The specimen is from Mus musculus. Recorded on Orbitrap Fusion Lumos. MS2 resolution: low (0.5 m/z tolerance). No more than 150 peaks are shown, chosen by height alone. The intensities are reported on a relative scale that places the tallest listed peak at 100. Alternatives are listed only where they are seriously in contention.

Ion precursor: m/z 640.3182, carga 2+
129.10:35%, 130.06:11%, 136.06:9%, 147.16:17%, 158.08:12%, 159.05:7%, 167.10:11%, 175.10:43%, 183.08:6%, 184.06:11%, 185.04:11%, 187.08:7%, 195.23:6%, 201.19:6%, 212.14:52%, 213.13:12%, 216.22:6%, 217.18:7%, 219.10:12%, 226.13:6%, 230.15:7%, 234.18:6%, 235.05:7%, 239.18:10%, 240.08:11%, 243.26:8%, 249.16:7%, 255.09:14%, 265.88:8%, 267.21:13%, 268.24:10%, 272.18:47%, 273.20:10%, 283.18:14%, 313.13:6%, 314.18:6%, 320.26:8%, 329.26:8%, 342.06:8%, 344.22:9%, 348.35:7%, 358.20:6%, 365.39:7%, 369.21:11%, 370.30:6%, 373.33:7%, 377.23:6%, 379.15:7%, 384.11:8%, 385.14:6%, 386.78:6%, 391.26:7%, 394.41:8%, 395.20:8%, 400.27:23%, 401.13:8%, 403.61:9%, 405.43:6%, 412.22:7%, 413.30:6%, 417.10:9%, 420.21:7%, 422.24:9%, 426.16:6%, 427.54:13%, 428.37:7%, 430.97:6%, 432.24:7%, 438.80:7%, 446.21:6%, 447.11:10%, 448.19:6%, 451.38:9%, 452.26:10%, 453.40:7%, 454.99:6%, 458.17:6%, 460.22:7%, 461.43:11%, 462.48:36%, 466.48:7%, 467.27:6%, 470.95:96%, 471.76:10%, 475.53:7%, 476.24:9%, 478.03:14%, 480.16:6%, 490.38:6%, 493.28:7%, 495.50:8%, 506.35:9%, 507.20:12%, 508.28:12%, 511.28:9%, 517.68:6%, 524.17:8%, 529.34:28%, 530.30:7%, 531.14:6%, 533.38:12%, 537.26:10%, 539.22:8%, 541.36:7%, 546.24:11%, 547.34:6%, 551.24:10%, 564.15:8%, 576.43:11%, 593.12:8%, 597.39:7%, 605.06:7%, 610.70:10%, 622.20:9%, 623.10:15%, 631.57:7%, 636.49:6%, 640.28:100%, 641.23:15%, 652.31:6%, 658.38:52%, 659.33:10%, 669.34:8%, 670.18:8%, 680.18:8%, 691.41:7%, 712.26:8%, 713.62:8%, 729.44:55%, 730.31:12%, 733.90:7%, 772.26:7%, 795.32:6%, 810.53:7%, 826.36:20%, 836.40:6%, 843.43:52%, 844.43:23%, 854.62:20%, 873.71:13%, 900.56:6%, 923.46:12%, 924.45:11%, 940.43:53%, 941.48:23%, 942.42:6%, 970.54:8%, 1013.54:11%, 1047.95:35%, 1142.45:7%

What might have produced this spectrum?
1) [Ammonia-loss]-QDLPNAEEKPR | 99%

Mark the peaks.
y1 (175.10); y2 (272.18); y3 (400.27); y4 (529.34); y5 (658.38); y6 (729.44); y7 (843.43); y7++ (422.24); y8 (940.43); y8++ (470.95); b5 (551.24); b6 (622.20); y1-NH3 (158.08); y4-H2O (511.28); y8-NH3 (923.46); b4-NH3 (420.21); y3 13C (401.13); y4 13C (530.30); y5 13C (659.33); y6 13C (730.31); y7 13C (844.43); y8 13C (941.48)

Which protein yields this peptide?
Heat shock protein 105 kDa (Hsph1, Q61699), residues 186 to 196.

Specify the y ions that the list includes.
y1, y2, y3, y4, y5, y6, y7 and y8.

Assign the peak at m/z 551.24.
m/z 551.24 represents b5, namely the first 5 residues (QDLPN), charge 1+.